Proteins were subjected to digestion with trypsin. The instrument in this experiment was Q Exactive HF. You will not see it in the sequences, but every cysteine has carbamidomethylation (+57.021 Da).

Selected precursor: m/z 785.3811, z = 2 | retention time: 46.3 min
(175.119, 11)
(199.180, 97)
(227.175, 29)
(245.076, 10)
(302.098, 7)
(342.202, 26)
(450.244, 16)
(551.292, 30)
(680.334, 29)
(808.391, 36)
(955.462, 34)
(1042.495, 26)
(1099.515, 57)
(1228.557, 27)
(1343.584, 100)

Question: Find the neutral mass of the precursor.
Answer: Take the m/z, subtract 1.00728, multiply what remains by 2, and you get 1568.748 Da.

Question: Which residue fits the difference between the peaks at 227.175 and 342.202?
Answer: The two peaks differ by 115.027; this matches aspartate (D), residue mass 115.027.

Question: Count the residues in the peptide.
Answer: Number of residues: 14.

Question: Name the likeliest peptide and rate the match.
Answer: LIDEGSFQETGAFR, very strong

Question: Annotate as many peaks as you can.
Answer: 175.119 -> y1, 199.180 -> a2, 227.175 -> b2, 245.076 -> int. DE, 302.098 -> int. DEG, 342.202 -> b3, 450.244 -> y4, 551.292 -> y5, 680.334 -> y6, 808.391 -> y7, 955.462 -> y8, 1042.495 -> y9, 1099.515 -> y10, 1228.557 -> y11, 1343.584 -> y12

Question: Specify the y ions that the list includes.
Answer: y1, y4, y5, y6, y7, y8, y9, y10, y11 and y12.